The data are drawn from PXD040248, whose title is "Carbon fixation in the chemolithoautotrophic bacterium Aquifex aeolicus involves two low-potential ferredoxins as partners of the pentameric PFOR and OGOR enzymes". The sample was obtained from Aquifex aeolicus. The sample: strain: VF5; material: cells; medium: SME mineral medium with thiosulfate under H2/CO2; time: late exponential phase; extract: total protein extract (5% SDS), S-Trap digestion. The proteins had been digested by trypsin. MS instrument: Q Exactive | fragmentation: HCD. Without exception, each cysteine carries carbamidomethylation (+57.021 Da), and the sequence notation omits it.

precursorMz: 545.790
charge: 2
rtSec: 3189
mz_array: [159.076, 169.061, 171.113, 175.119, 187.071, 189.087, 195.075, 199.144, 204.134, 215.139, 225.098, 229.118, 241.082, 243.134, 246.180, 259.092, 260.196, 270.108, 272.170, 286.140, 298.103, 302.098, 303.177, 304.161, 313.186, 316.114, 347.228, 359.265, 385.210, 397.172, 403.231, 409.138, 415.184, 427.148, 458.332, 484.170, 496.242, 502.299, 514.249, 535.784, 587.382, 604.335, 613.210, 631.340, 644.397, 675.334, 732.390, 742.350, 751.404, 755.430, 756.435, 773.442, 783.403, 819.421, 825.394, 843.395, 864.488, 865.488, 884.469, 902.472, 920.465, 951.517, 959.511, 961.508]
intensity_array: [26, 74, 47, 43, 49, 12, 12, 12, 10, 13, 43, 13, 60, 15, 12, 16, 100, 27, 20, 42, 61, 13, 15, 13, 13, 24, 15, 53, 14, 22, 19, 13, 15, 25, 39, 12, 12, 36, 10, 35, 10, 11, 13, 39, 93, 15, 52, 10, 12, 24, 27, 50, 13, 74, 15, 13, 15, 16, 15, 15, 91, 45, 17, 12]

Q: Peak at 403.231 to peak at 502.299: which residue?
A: The distance between the peaks is 99.068, which fits the residue mass of valine (V), 99.068.

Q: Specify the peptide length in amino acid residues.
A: Number of residues: 10.

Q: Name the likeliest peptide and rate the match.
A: {"GITSTEVVER": "99%"}

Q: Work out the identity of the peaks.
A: y8 (920.47) | y7 (819.42) | y6 (732.39) | b2 (171.11) | y1 (175.12) | y5 (631.34) | y4 (502.30) | y3 (403.23) | y2 (304.16)
Likely interfering peptide: EGEEGEVVLK/2 at m/z 544.78, with b2 (187.07) | y2 (260.20) | b3 (316.11) | y3 (359.27) | y4 (458.33) | y6 (644.40) | y7 (773.44) | y9 (959.51)